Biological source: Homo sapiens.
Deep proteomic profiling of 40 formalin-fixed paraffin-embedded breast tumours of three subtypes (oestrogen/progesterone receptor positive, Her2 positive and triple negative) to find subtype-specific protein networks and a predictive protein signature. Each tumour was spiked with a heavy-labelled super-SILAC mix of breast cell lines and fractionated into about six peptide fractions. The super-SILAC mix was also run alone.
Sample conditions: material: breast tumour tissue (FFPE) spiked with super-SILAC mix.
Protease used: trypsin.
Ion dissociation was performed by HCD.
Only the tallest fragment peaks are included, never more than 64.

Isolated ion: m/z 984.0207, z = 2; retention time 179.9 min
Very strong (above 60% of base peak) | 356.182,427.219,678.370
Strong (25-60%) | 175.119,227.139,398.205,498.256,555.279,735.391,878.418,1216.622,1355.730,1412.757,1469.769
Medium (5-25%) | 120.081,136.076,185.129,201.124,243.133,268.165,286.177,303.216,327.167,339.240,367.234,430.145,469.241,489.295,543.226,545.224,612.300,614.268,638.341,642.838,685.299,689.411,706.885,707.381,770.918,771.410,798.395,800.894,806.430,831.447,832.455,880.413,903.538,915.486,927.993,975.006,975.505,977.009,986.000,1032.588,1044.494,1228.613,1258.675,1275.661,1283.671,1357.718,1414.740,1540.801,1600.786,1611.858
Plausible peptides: {"(+42.01)-ALEAAGGPPEETLSLWKR": "99%"}
PTMs: acetylation on the N-terminus
Calculated monoisotopic mass: 1966.0160 Da
Taxon: Homo sapiens
Order taken from the database: A1-L2, P9-E10, T12-L13, S14-L15
Matched peaks:
ion	m/z
y1	175.119
int LS	201.124
b2	227.139
int LE	243.133
y2	303.216
b3	356.182
b4	427.219
y3	489.295
b5	498.256
b6	555.279
b7	612.300
y11++	678.370
y5	689.411
y12++	706.885
y12++ isotope	707.381
y13++	735.391
y14++	770.918
y15++	806.430
y7	903.538
precursor-H2O++	975.006
precursor-NH3++	975.505
y8	1032.588
y10	1258.675
y11	1355.730
y12	1412.757
y13	1469.769
y14	1540.801
y15	1611.858